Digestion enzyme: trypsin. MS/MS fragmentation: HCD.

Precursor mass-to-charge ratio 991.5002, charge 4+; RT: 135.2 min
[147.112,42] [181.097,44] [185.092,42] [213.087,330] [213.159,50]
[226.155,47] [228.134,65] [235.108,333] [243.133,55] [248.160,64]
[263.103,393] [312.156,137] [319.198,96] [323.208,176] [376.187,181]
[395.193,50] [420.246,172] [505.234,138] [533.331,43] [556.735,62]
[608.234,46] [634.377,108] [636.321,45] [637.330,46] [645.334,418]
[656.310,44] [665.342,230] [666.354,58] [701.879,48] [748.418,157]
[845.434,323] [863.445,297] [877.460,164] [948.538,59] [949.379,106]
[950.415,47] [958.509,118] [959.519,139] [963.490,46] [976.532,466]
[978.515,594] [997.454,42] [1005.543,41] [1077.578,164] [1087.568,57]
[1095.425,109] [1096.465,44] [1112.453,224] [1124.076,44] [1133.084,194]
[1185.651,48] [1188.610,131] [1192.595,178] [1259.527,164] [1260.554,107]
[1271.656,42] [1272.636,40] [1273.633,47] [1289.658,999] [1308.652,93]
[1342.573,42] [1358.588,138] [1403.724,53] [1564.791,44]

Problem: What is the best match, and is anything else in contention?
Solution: {"DFLESDQNYFVIVQPPKPGGMPTLPDVTENTLTATK": "confident"}

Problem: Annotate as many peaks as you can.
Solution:
147.11	y1+
185.09	PD-CO internal
213.09	PD internal
213.16	VI internal
226.16	PK internal
228.13	VQ internal
235.11	a2+
243.13	LE internal
248.16	y2+
263.10	b2+
312.16	PDV internal
319.20	y3+
323.21	PPK internal
376.19	b3+
420.25	y4+
505.23	b4+
533.33	y5+
634.38	y6+
636.32	y12-H2O++
645.33	y12++
701.88	y13++
748.42	y7+
877.46	y8+
949.38	b8+
963.49	y19-NH3++
978.52	y9+
1005.54	y28+++
1077.58	y10+
1095.43	b9-NH3+
1112.45	b9+
1124.08	y22-H2O++
1133.08	y22++
1188.61	y23-NH3++
1192.60	y11+
1259.53	b10+
1271.66	y12-H2O+
1272.64	y12-NH3+
1273.63	y12-NH3+ iso1
1289.66	y12+
1358.59	b11+

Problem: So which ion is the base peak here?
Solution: m/z 1289.658 = y12+; the last 12 residues (PDVTENTLTATK), charge 1+.

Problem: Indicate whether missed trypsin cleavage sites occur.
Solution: It has none.

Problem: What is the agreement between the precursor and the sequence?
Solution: +1.5 ppm, based on a calculated m/z of 991.4988.